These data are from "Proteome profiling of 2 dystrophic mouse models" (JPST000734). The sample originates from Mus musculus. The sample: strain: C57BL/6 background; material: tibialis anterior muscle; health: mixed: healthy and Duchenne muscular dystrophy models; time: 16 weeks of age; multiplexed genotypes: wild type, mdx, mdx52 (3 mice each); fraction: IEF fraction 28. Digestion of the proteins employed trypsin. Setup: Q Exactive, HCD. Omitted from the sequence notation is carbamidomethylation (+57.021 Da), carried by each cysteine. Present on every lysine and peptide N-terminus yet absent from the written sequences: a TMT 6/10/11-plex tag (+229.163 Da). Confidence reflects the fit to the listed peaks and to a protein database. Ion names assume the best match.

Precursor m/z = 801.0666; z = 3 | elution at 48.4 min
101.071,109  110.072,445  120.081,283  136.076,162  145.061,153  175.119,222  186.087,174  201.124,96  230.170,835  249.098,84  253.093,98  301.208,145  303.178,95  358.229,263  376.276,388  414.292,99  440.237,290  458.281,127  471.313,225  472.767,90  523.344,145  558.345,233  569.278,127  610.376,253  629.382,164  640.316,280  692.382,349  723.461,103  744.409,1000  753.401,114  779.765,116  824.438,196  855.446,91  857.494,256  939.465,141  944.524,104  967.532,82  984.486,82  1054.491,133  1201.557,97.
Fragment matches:
y1 +R 175.119
y2 +Q 303.178
y3 +H 440.237
y4 +E 569.278
y5 +A 640.316
y6 +L 753.401
y7 +A 824.438
y8 +D 939.465
y9 +D 1054.491
y10 +F 1201.557
b1 +Q 358.229
b2 +L 471.313
b3 +S 558.345
b4 +A 629.382
b5 +D 744.409
b6 +L 857.494
b7 +S 944.524
internal SG 145.061
internal GQ 186.087
internal LS 201.124
immonium Q 101.071
immonium H 110.072
immonium F 120.081
whole tag 230.170
Plausible peptides:
- QLSADLSGQAFDDALAEHQR, probable
Formula: C99[13C]4H162N29[15N]O36
Calculated mass: 2400.1873 Da
Mass error: -3.9 ppm
Share of listed intensity explained: 71%
Bond coverage: 17 of 19
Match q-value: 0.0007
Neutral mass: 2400.178 Da
Stretches of unproven order: G8-A10